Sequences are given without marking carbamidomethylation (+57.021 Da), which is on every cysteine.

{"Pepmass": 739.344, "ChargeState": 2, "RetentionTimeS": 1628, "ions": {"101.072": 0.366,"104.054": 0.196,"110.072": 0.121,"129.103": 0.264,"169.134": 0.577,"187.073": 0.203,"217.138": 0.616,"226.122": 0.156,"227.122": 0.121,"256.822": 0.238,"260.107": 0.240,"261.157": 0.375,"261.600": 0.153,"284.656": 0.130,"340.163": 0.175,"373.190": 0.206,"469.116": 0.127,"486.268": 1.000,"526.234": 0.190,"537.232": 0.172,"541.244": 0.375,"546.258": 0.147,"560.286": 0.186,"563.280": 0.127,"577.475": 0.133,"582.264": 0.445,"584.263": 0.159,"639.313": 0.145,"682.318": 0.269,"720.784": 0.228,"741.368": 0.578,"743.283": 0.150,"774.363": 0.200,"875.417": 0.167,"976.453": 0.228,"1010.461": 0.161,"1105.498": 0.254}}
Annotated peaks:
m/z 261.16: y2 +NK
m/z 486.27: y4 +PQ
m/z 774.36: y6 +CQ
m/z 875.42: y7 +T
m/z 976.45: y8 +T
m/z 1105.50: y9 +E
m/z 373.19: b3 +IMQ
m/z 129.10: y1-H2O
m/z 227.12: b2-H2O
m/z 217.14: a2
m/z 340.16: int(PQN)
m/z 101.07: imm(Q)
m/z 104.05: imm(M)
Peptide call: IMQETTCQPQNK, 0.99
Share of listed intensity explained: 44%
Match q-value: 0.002
Protein match: Mannan endo-1,6-alpha-mannosidase DFG5 (DFG5, Q5ACZ2)
Protein positions: 295-306
Stretches of unproven order: I1-Q3, C7-Q8, P9-Q10, N11-K12

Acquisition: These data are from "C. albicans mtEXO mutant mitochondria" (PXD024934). This sample is of Candida albicans origin. Experimental condition: material: isolated mitochondria; extract: FASP trypsin digest. Digestion was done with trypsin. Tandem mass spectra were obtained on LTQ Orbitrap Elite by means of HCD fragmentation.